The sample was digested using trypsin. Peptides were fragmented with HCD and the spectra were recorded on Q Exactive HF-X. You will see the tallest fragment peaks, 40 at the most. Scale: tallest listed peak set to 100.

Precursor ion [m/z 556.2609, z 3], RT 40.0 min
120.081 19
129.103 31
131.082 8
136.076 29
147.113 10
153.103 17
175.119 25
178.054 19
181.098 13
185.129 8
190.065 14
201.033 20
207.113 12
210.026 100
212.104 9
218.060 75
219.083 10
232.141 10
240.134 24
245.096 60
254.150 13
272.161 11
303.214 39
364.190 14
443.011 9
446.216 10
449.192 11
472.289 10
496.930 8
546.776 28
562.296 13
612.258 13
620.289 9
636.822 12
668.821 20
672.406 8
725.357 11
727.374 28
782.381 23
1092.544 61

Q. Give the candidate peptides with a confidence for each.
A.
- GC(cam)LPM(ox)PNVGYGSDKR - 99%

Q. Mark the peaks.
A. 175.119 y1, 303.214 y2, 562.296 y5, 725.357 y6, 782.381 y7, 1092.544 y10, 546.776 y10(2+), 620.289 y11(2+), 668.821 y12(2+), 446.216 y12(3+), 218.060 b2, 636.822 y12-CH4SO(2+), 190.065 a2, 212.104 internal-PN, 245.096 internal-PM(ox), 136.076 imm(Y)